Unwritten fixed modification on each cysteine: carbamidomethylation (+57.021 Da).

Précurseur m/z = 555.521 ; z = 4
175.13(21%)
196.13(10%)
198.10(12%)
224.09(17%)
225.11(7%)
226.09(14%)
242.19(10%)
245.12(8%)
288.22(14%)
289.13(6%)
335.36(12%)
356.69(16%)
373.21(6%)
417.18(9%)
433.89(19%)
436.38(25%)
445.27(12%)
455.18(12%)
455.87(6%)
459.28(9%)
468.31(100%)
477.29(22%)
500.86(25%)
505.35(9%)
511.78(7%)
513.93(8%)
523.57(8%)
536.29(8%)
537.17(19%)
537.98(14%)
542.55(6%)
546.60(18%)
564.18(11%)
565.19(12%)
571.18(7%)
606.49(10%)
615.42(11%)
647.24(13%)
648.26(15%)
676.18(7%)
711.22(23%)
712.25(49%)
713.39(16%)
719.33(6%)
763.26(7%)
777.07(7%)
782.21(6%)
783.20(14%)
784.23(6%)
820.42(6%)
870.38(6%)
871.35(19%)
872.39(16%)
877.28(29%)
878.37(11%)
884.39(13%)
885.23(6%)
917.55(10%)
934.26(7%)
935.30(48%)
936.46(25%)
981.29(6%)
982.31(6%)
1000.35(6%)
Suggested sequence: ERFENSNIGTAGASDVHVTSK (99%)
Modifications: none
Bond coverage: 7 of 20
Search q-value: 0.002
Source protein: A-kinase anchor protein 13 (AKAP13, Q12802)
Neutral mass: 2218.055 Da
Explained peaks:
877.28  b(7)
500.86  y(10)++
648.26  a(5)
884.39  b(17)-H2O++
878.37  b(7) M+1
615.42  y(13)++
417.18  y(4)-NH3
536.29  y(11)++
676.18  b(5)
571.18  y(5)
763.26  b(6)
820.42  y(17)-H2O++
1000.35  y(10)

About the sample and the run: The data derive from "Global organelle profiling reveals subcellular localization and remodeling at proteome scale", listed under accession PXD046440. Organisms in this study: Homo sapiens and Human coronavirus OC43. Experimental condition: strain: HEK293; material: cells. Proteins were digested with trypsin. Precursors were fragmented using HCD; instrument: Orbitrap Fusion Lumos. Fragments were measured at unit resolution, so match them within 0.5 m/z.